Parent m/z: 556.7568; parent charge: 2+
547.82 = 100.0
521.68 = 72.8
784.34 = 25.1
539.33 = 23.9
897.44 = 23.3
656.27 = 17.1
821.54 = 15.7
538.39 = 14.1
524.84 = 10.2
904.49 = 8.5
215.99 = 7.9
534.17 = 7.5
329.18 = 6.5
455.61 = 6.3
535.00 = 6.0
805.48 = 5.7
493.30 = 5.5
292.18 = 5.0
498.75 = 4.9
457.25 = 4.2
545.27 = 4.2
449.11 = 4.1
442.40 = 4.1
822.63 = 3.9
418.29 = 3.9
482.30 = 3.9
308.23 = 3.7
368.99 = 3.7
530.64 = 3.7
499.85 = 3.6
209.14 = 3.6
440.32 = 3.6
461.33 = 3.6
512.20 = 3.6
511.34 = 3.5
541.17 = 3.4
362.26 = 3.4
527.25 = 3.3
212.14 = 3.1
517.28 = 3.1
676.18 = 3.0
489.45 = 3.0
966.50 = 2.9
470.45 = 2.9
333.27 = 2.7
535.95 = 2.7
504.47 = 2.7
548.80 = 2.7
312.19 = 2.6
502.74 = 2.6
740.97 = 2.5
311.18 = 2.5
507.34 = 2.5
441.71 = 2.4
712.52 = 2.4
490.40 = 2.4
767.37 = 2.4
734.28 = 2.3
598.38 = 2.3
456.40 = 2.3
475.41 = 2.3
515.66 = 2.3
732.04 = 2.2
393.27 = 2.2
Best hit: NTLQYC[Carbamidomethyl]GEK
Probability: 0.99
Other contenders: none
Modified residues: carbamidomethylation on C6
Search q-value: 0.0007
Source protein: Uncharacterized protein (NWMN_0141, A0A0H3KA49)
Species: Staphylococcus aureus
Residues the ladder does not order: N1-T2, G7-E8
Marked peaks:
547.82,precursor-H2O++
784.34,y6
897.44,y7
656.27,y5
329.18,b3
493.30,y4
457.25,b4
966.50,b8
333.27,y3
312.19,b3-NH3
311.18,b3-H2O

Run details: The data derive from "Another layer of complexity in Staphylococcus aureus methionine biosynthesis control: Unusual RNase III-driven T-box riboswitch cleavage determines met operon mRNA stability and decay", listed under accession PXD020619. Organism: Staphylococcus aureus subsp. aureus str. Newman. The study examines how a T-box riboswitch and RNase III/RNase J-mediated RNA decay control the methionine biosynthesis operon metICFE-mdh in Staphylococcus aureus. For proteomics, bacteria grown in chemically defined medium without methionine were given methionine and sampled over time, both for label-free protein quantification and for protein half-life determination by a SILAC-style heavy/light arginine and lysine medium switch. The sample: strain: Newman; material: cells; medium: chemically defined medium without methionine; treatment: methionine addition after methionine deprivation; dose: 10 mM methionine; time: 240 min after methionine addition; method: Orbitrap Elite, label-free. Protein digestion was performed with trypsin. Which fragmentation method? CID. Fragments were measured at unit resolution, so match them within 0.5 m/z.